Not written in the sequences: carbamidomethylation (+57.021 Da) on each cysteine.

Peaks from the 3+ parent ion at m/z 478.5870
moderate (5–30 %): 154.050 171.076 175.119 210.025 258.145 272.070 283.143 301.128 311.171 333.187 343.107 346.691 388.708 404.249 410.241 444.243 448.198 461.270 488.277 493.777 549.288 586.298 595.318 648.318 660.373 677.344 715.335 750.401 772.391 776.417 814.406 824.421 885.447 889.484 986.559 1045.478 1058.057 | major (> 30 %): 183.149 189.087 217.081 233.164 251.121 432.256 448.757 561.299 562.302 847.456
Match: FYHPLKEDGSLK
Match probability: 99%
Modified residues: none; Calculated monoisotopic mass: 1432.7351 Da; From protein: LOW QUALITY PROTEIN: complement C3 (LOC106586139, A0A1S3PMF1); Location: 1478-1489; Species: Salmo salar; Neutral mass: 1432.739 Da; Order not shown by the fragments: F1-Y2, E7-D8, G9-K12
Fragment ions: 283.143 (a_2); 388.708 (y_7²⁺); 404.249 (y_4); 448.198 (b_3); 493.777 (y_9²⁺); 562.302 (y_10²⁺); 648.318 (y_6); 776.417 (y_7); 889.484 (y_8); 986.559 (y_9)

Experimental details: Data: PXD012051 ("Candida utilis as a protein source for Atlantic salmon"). The sample originates from Salmo salar. The sample: material: blood plasma. The proteins underwent trypsin digestion. Acquisition was done on Q Exactive.